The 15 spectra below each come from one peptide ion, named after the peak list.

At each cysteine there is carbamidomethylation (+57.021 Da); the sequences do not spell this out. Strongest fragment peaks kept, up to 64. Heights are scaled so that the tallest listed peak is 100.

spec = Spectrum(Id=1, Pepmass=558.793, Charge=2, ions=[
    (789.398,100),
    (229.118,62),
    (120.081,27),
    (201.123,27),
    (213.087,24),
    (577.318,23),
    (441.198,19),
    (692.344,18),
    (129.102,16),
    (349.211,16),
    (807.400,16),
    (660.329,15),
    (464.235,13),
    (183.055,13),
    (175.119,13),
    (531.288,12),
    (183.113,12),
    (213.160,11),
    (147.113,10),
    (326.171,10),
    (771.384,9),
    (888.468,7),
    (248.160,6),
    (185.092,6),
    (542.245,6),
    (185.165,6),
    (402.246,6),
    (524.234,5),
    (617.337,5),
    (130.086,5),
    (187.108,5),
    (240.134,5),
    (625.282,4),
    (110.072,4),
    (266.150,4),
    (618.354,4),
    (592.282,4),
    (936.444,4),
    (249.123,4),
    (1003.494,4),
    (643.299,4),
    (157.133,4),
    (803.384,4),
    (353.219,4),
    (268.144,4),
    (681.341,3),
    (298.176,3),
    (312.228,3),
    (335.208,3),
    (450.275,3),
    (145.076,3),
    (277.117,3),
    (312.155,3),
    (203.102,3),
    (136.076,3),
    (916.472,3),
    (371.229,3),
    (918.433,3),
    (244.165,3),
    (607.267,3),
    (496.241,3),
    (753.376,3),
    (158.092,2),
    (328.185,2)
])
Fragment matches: 147.113: y1, 248.160: y2, 349.211: y3, 464.235: y4, 577.318: y5, 692.344: y6, 789.398: y7, 888.468: y8, 1003.494: y9, 229.118: b2, 328.185: b3, 129.102: y1-18, 130.086: y1-17, 771.384: y7-18, 201.123: a2, 185.092: internal-PD-28, 203.102: internal-TT, 213.087: internal-PD, 312.155: internal-DVP, 326.171: internal-PDI, 441.198: internal-PDID, 542.245: internal-PDIDT
Candidate peptides:
#1 LDVPDIDTTK (99%)
Chemical formula: C48H81N11O19
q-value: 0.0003
Observed mass: 1115.571 Da

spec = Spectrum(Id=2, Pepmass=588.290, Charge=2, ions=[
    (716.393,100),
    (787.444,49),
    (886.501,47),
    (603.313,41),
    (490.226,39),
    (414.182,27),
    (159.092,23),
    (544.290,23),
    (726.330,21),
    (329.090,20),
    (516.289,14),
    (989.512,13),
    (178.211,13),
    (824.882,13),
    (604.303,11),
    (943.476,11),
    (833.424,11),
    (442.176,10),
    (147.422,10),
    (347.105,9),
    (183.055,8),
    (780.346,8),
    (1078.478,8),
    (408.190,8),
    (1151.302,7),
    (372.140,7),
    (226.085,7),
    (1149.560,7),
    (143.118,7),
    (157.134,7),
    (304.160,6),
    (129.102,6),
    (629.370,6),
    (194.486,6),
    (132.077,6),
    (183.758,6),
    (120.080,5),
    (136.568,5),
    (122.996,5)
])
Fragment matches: 304.160: y2, 490.226: y4, 603.313: y5, 716.393: y6, 886.501: y8, 347.105: b3, 329.090: b3-18, 442.176: b4-18
Candidate peptides:
#1 ECGILLGEER (99%)
Chemical formula: C48H82N14O18S
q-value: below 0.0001
Observed mass: 1174.565 Da

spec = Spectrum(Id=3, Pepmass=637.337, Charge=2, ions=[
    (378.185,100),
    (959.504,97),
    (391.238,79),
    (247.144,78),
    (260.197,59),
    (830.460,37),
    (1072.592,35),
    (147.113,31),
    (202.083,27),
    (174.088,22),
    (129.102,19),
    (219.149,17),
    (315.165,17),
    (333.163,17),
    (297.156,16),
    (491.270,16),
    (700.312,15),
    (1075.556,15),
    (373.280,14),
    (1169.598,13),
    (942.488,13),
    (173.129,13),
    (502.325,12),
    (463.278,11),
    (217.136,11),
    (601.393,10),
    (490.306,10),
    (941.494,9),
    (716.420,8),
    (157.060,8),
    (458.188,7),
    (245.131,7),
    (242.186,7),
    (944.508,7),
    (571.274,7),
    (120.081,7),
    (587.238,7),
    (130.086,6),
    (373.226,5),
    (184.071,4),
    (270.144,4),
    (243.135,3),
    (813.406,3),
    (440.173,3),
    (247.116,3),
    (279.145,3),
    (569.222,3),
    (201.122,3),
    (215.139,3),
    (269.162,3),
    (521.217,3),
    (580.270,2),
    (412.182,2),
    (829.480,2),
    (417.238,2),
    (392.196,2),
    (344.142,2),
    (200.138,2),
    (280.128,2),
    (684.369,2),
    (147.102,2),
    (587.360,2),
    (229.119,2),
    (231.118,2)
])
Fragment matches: 147.113: y1, 260.197: y2, 373.280: y3, 502.325: y4, 601.393: y5, 716.420: y6, 830.460: y7, 959.504: y8, 1072.592: y9, 202.083: b2, 315.165: b3, 129.102: y1-18, 130.086: y1-17, 242.186: y2-18, 941.494: y8-18, 942.488: y8-17, 184.071: b2-18, 297.156: b3-18, 174.088: a2, 173.129: internal-SI-28, 201.122: internal-SI, 215.139: internal-IE-28, 229.119: internal-VE, 243.135: internal-IE, 458.188: internal-ENDV
Candidate peptides:
#1 NSIENDVELIK (99%)
Chemical formula: C54H92N14O21
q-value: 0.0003
Observed mass: 1272.659 Da

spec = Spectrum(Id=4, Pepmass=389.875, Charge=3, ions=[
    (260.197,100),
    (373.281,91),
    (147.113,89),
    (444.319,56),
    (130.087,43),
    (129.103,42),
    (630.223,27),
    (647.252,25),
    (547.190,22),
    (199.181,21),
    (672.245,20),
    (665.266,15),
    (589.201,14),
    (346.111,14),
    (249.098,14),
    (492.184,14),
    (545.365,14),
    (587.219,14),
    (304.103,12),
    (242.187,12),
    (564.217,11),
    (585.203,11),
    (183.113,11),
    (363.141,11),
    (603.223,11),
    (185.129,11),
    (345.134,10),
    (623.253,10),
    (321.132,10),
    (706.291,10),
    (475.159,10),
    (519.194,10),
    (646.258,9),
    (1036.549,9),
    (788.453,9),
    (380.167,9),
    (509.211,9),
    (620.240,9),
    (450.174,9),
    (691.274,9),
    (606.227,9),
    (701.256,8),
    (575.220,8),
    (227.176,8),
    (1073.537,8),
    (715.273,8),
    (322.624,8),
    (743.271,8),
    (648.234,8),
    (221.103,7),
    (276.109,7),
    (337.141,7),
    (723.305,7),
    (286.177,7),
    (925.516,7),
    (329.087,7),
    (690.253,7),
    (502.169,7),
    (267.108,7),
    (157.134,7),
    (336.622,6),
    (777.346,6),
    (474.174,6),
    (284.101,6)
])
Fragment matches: 147.113: y1, 260.197: y2, 373.281: y3, 444.319: y4, 545.365: y5, 788.453: y7, 925.516: y8, 380.167: b3, 509.211: b4, 623.253: b5, 129.103: y1-18, 130.087: y1-17, 242.187: y2-18, 1036.549: y9-17, 363.141: b3-17, 492.184: b4-17, 606.227: b5-17, 706.291: b6-18, 157.134: internal-AL-28, 185.129: internal-AL, 199.181: internal-LL-28, 227.176: internal-LL, 249.098: internal-HE-18, 267.108: internal-HE, 286.177: internal-TAL
Candidate peptides:
#1 NQHENTALLK (99%)
Chemical formula: C49H82N16O17
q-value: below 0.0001
Observed mass: 1166.603 Da

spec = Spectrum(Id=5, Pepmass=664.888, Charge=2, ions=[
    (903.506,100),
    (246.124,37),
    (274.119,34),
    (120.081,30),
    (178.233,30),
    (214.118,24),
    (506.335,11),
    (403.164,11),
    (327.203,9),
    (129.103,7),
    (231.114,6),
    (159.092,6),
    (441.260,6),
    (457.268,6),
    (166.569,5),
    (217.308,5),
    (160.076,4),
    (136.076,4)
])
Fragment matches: 903.506: y8, 214.118: b3, 327.203: b4, 120.081: imm. F
Candidate peptides:
#1 GGVLVPFLQVSGR (90%)
Chemical formula: C61H101N17O16
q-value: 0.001
Observed mass: 1327.761 Da

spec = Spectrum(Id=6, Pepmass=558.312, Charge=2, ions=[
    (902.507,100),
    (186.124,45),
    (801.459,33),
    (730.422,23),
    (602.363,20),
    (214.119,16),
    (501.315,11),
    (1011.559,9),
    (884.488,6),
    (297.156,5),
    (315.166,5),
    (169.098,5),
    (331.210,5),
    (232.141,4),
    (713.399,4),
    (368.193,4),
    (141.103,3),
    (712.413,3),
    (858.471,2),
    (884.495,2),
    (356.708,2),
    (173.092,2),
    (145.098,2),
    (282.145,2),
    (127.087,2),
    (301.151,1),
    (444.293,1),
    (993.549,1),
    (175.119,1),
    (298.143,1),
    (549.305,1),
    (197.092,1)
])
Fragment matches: 175.119: y1, 232.141: y2, 331.210: y3, 444.293: y4, 501.315: y5, 602.363: y6, 730.422: y7, 801.459: y8, 902.507: y9, 214.119: b2, 315.166: b3, 884.488: b9, 712.413: y7-18, 713.399: y7-17, 356.708: y7-18(2+), 884.495: y9-18, 197.092: b2-17, 297.156: b3-18, 298.143: b3-17, 368.193: b4-18, 186.124: a2, 549.305: precursor-18(2+), 145.098: internal-TA-28, 173.092: internal-TA, 301.151: internal-TAQ
Candidate peptides:
#1 NVTAQTGIVGR (99%)
Chemical formula: C46H82N16O16
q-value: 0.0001
Observed mass: 1114.609 Da

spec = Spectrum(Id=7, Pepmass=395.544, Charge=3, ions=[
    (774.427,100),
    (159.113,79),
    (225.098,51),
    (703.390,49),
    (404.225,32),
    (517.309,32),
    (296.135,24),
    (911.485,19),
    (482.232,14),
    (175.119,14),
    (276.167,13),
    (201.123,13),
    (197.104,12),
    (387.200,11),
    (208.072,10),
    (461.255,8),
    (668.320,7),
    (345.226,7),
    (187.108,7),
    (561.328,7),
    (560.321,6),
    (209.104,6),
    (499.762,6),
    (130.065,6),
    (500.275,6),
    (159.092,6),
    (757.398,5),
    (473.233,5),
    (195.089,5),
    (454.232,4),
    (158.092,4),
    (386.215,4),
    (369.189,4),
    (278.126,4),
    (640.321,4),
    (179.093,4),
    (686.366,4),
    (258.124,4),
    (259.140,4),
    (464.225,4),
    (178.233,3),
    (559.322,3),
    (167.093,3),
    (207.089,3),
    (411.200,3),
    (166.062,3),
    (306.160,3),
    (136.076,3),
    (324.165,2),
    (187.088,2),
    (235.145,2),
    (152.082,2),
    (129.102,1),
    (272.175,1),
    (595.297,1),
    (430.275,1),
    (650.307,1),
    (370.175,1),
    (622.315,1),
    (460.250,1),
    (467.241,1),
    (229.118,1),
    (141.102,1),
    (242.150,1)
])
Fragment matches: 175.119: y1, 276.167: y2, 404.225: y3, 517.309: y4, 703.390: y5, 774.427: y6, 911.485: y7, 499.762: y8(2+), 187.108: b2, 411.200: b4, 482.232: b5, 668.320: b6, 158.092: y1-17, 259.140: y2-17, 386.215: y3-18, 387.200: y3-17, 686.366: y5-17, 757.398: y6-17, 464.225: b5-18, 650.307: b6-18, 159.113: a2, 640.321: a6, 197.104: internal-SH-28, 207.089: internal-SH-18, 209.104: internal-HA, 225.098: internal-SH, 242.150: internal-LQ, 258.124: internal-AW, 278.126: internal-SHA-18, 296.135: internal-SHA, 324.165: internal-VSH, 159.092: imm. W
Candidate peptides:
#1 SVSHAWLQTR (99%)
Chemical formula: C52H81N17O15
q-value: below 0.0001
Observed mass: 1183.610 Da

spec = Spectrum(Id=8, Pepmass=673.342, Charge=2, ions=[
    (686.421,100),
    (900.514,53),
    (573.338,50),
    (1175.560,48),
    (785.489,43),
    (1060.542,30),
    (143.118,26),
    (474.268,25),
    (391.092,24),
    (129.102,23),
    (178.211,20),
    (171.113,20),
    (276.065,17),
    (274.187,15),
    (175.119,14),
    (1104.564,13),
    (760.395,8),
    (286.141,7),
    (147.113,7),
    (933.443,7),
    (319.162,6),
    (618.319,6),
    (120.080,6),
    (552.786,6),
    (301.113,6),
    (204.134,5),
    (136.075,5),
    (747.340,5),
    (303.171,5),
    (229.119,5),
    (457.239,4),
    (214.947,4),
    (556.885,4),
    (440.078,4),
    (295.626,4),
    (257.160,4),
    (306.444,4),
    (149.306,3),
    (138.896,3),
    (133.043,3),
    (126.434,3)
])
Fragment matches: 175.119: y1, 274.187: y2, 474.268: y4, 573.338: y5, 686.421: y6, 785.489: y7, 900.514: y8, 1060.542: y9, 1175.560: y10, 171.113: b2, 286.141: b3, 257.160: y2-17, 457.239: y4-17, 143.118: a2, 229.119: internal-LD, 276.065: internal-DC, 391.092: internal-DCD, 133.043: imm. C(cam)
Candidate peptides:
#1 GLDCDVIVAEVR (99%)
Chemical formula: C56H96N16O20S
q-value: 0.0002
Observed mass: 1344.669 Da

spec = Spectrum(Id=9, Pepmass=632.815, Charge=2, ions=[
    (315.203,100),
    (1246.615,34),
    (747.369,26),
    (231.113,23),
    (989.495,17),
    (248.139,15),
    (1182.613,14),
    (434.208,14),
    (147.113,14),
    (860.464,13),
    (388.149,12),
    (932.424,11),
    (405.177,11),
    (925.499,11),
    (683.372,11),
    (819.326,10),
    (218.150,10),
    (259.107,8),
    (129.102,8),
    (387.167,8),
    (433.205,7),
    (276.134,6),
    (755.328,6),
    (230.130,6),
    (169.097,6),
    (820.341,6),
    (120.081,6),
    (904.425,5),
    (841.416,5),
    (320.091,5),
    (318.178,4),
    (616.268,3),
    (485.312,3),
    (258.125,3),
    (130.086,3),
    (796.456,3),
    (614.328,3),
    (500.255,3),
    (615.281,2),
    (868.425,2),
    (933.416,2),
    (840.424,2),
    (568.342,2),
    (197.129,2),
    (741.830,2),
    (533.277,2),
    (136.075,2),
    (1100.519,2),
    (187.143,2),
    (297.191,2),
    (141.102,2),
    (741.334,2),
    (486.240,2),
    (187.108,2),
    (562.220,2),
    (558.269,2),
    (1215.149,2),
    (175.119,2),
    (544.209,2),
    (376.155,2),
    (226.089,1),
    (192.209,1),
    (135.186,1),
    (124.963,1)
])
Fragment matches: 147.113: y1, 218.150: y2, 315.203: y3, 485.312: y5, 747.369: y7, 989.495: y9, 276.134: b2, 405.177: b3, 129.102: y1-18, 130.086: y1-17, 297.191: y3-18, 568.342: y6-64, 683.372: y7-64, 796.456: y8-64, 925.499: y9-64, 258.125: b2-18, 259.107: b2-17, 387.167: b3-18, 388.149: b3-17, 500.255: b4-18, 615.281: b5-18, 616.268: b5-17, 932.424: b8-18, 248.139: a2, 141.102: internal-PA-28, 169.097: internal-PA, 320.091: internal-DM(ox)G, 376.155: internal-IDM(ox), 120.081: imm. F
Candidate peptides:
#1 QFEIDM(ox)GIPAK (99%)
Chemical formula: C56H89N13O18S
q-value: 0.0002
Observed mass: 1263.615 Da

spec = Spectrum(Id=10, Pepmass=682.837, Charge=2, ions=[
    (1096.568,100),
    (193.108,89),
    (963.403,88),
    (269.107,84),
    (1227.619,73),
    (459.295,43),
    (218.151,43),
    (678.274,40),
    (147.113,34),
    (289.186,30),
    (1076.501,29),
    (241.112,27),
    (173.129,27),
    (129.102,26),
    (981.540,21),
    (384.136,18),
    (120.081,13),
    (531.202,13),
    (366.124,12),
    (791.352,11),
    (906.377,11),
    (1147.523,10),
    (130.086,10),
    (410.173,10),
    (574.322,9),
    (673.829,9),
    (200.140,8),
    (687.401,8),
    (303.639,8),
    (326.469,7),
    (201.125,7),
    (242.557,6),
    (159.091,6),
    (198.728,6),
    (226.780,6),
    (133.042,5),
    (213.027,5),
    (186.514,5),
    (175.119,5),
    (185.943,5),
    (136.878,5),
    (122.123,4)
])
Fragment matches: 147.113: y1, 218.151: y2, 289.186: y3, 459.295: y5, 574.322: y6, 687.401: y7, 981.540: y9, 1096.568: y10, 1227.619: y11, 269.107: b2, 384.136: b3, 531.202: b4, 678.274: b5, 791.352: b6, 906.377: b7, 963.403: b8, 1076.501: b9, 1147.523: b10, 129.102: y1-18, 130.086: y1-17, 200.140: y2-18, 201.125: y2-17, 366.124: b3-18, 241.112: a2, 673.829: precursor-18(2+), 410.173: internal-DFF, 120.081: imm. F
Candidate peptides:
#1 HMDFFIDGLAAK (99%)
Chemical formula: C63H93N15O17S
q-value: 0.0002
Observed mass: 1363.659 Da

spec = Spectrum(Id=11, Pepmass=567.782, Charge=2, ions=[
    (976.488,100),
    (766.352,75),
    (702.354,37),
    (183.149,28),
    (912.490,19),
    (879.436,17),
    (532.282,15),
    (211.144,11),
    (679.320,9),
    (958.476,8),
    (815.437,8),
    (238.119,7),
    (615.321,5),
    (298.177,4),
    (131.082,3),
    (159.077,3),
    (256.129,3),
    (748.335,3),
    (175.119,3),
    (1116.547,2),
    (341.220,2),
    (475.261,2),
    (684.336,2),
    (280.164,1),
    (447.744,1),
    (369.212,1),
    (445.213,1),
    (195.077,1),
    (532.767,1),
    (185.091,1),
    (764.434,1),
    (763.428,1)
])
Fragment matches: 175.119: y1, 475.261: y4, 532.282: y5, 679.320: y6, 766.352: y7, 879.436: y8, 976.488: y9, 159.077: b2, 256.129: b3, 369.212: b4, 615.321: y6-64, 702.354: y7-64, 748.335: y7-18, 815.437: y8-64, 912.490: y9-64, 958.476: y9-18, 238.119: b3-18, 131.082: a2, 341.220: a4, 183.149: internal-PI-28, 185.091: internal-SP, 211.144: internal-PI, 280.164: internal-SPI-18, 298.177: internal-SPI, 445.213: internal-PISM(ox)
Candidate peptides:
#1 ASPISM(ox)GSNVR (99%)
Chemical formula: C45H79N15O17S
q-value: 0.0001
Observed mass: 1133.549 Da

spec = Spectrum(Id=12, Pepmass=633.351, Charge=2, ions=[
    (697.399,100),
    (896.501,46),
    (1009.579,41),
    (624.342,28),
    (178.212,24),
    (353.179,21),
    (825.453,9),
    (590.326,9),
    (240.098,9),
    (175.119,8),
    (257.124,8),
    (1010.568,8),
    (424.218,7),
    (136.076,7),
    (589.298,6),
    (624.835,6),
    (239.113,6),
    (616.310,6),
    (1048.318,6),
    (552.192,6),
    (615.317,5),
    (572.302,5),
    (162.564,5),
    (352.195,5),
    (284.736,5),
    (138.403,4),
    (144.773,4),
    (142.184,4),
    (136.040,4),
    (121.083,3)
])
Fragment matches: 175.119: y1, 697.399: y7, 825.453: y8, 896.501: y9, 1009.579: y10, 257.124: b2, 239.113: b2-18, 240.098: b2-17, 352.195: b3-18, 353.179: b3-17, 424.218: b4-17, 624.342: precursor-18(2+), 624.835: precursor-17(2+)
Candidate peptides:
#1 QQIAQPGTVAPR (90%)
Chemical formula: C54H92N18O17
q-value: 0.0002
Observed mass: 1264.687 Da

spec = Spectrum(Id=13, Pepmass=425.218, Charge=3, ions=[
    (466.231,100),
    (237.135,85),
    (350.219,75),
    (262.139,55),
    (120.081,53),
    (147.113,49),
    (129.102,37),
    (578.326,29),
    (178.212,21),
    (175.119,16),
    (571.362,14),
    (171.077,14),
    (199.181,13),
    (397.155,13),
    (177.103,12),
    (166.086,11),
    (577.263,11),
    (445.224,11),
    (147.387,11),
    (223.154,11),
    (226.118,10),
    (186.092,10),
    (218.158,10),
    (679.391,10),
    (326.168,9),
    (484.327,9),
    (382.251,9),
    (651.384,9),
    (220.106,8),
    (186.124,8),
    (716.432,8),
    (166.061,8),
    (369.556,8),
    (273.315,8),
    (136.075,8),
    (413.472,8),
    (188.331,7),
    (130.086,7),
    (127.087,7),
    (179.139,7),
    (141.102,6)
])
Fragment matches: 147.113: y1, 262.139: y2, 466.231: y4, 237.135: b2, 350.219: b3, 578.326: b5, 129.102: y1-18, 130.086: y1-17, 577.263: y5-18, 120.081: imm. F
Candidate peptides:
#1 VHLLDTEGFDK (99%)
Chemical formula: C57H88N14O19
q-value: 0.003
Observed mass: 1272.632 Da

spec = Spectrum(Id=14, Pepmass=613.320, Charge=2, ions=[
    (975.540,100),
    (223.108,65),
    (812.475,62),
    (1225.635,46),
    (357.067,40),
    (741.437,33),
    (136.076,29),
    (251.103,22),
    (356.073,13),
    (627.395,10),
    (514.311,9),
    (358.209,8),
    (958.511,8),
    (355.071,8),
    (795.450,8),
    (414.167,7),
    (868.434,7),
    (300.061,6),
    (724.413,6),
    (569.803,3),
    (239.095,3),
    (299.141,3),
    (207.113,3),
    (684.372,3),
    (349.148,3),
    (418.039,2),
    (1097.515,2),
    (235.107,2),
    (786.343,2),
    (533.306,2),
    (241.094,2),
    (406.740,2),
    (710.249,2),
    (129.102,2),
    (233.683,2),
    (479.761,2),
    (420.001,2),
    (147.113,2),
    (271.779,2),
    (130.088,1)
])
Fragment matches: 147.113: y1, 358.209: y3, 514.311: y4, 627.395: y5, 741.437: y6, 812.475: y7, 406.740: y7(2+), 975.540: y8, 569.803: y9(2+), 251.103: b2, 414.167: b3, 868.434: b7, 129.102: y1-18, 130.088: y1-17, 724.413: y6-17, 795.450: y7-17, 958.511: y8-17, 479.761: y8-17(2+), 223.108: a2, 1225.635: precursor, 207.113: internal-YA-28, 235.107: internal-YA, 136.076: imm. Y
Candidate peptides:
#1 SYYANLRPNK (99%)
Chemical formula: C55H84N16O16
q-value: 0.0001
Observed mass: 1224.625 Da

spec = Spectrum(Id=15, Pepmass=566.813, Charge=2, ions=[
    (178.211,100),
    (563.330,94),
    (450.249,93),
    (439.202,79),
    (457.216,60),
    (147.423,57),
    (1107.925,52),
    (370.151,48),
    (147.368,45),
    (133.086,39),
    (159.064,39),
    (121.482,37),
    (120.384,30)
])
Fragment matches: 450.249: y3, 563.330: y4, 457.216: b4, 439.202: b4-18
Candidate peptides:
#1 (pyro)-QIMTLLFQR (90%)
Chemical formula: C52H85N13O13S
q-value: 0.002
Observed mass: 1131.611 Da

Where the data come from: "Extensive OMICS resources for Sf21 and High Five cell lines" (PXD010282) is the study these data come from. Species listed for the study: Spodoptera frugiperda and Trichoplusia ni. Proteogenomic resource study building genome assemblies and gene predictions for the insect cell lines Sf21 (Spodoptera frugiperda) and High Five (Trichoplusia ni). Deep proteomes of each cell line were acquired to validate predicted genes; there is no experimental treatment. Peptides were produced with trypsin as the protease. Note that fragments of known charge are reported as if singly charged.